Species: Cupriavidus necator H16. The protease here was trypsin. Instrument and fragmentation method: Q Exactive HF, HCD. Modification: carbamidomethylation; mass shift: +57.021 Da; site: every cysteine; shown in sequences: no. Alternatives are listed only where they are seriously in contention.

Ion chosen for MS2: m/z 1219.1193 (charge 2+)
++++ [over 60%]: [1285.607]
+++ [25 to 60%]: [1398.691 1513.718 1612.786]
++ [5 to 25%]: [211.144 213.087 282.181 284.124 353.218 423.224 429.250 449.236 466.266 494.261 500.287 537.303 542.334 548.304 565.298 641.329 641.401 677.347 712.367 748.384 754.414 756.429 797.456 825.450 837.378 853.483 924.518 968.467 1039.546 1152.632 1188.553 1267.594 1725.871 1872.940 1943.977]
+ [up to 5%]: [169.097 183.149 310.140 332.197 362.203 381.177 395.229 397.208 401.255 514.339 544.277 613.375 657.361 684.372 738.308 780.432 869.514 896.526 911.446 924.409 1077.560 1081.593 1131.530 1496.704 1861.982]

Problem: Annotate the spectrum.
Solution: y13 at 1285.607 | y15 at 1513.718 | y16 at 1612.786 | y14 at 1398.691 | b5 at 494.261 | y17 at 1725.871 | b6 at 565.298 | y18 at 1872.940 | b8 at 825.450 | b7 at 712.367 | b10 at 1039.546 | internal PLA at 282.181 | y5 at 449.236 | y10 at 968.467 | b9 at 924.518 | b11 at 1152.632 | internal PDPL at 423.224 | a5 at 466.266 | internal PDPLAF at 641.329 | y6 at 548.304 | internal PLAF at 429.250 | b3 at 284.124 | y19 at 1943.977 | internal PD at 213.087 | y8 at 748.384 | internal PLAFL at 542.334 | y12 at 1188.553 | internal PL at 211.144 | a6 at 537.303 | internal PLAFLV at 641.401 | y7 at 677.347 | a8 at 797.456 | y13-18 at 1267.594 | a7 at 684.372 | internal PL-28 at 183.149 | y4 at 362.203 | internal LAF at 332.197 | y11 at 1131.530 | b4 at 381.177 | internal PDP at 310.140 | internal DPLA at 397.208 | y9 at 911.446 | b2 at 169.097 | y21^2 at 1077.560 | y15-17 at 1496.704 | a9 at 896.526

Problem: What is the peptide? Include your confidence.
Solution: APDPLAFLVDLPGYGYAEVSGSAK - confident, 99%

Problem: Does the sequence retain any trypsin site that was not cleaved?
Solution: None present.

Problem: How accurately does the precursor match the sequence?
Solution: Calculation gives m/z 1219.1179, hence an error of +1.1 ppm.